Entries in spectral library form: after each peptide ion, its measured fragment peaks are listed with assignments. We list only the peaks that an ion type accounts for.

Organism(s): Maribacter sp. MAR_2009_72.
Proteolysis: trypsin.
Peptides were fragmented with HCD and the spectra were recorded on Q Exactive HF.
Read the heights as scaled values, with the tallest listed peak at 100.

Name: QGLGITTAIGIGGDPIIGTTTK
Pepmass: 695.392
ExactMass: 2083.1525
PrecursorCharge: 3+
mass: [147.113, 171.113, 183.149, 187.144, 197.129, 211.144, 215.139, 228.135, 339.167, 343.162, 349.208, 415.754, 450.257, 452.252, 469.278, 489.265, 507.278, 553.301, 620.362, 653.362, 671.373, 724.400, 742.410, 830.498, 837.490, 894.503, 912.518, 945.534, 1002.546, 1059.568, 1122.611, 1172.657, 1229.678]
abundance: [9, 17, 20, 9, 39, 13, 8, 8, 9, 8, 8, 23, 11, 16, 7, 6, 45, 13, 49, 11, 7, 23, 34, 100, 8, 22, 20, 8, 32, 82, 10, 9, 22]
label: ["y1", "GL internal", "PI-CO internal", "IT-CO internal", "IT-H2O internal", "PI internal", "IT internal", "GLG internal", "b4-NH3", "IGGD internal", "y3", "y8++", "y4", "b5-NH3", "b5", "y5-H2O", "y5", "b6-NH3", "y6", "b7-H2O", "b7", "b8-H2O", "b8", "y8", "b9-H2O", "b10-H2O", "b10", "y9", "y10", "y11", "b13-NH3", "y12", "y13"]
Confidence: 99%

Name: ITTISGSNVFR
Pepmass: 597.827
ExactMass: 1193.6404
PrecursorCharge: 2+
mass: [86.097, 120.081, 173.128, 175.120, 185.093, 187.144, 197.128, 201.123, 203.102, 215.139, 298.176, 316.187, 322.187, 481.754, 535.295, 622.331, 679.351, 748.365, 766.383, 879.466, 980.514, 1081.558]
abundance: [90, 6, 5, 13, 6, 52, 19, 6, 4, 25, 35, 4, 3, 9, 3, 5, 28, 3, 100, 25, 35, 8]
label: ["immonium L/I", "immonium F", "IS-CO internal", "y1", "TT-H2O internal", "a2", "b2-H2O", "IS internal", "TT internal", "b2", "b3-H2O", "b3", "y2", "y9-H2O++", "y4", "y5", "y6", "y7-H2O", "y7", "y8", "y9", "y10"]
Confidence: 99%

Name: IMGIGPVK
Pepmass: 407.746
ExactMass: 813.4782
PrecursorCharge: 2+
mass: [70.065, 72.081, 84.081, 86.097, 104.053, 129.102, 130.086, 147.113, 155.081, 169.133, 197.129, 217.136, 245.131, 302.155, 343.234, 400.256, 570.360, 701.401]
abundance: [5, 6, 14, 100, 6, 22, 16, 44, 2, 45, 2, 41, 5, 2, 8, 16, 25, 5]
label: ["immonium P", "immonium V", "immonium K-NH3", "immonium L/I", "immonium M", "y1-H2O", "y1-NH3", "y1", "GP internal", "PV-CO internal", "PV internal", "a2", "b2", "b3", "y3", "y4", "y6", "y7"]
Confidence: 99%

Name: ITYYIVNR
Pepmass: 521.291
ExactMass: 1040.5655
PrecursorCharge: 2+
mass: [72.081, 74.060, 86.097, 87.055, 136.076, 175.119, 187.144, 197.127, 215.139, 360.191, 388.227, 501.315, 664.376, 827.438, 928.490]
abundance: [18, 4, 100, 3, 41, 12, 16, 5, 9, 3, 7, 13, 15, 20, 9]
label: ["immonium V", "immonium T", "immonium L/I", "immonium N", "immonium Y", "y1", "a2", "b2-H2O", "b2", "b3-H2O", "y3", "y4", "y5", "y6", "y7"]
Confidence: 99%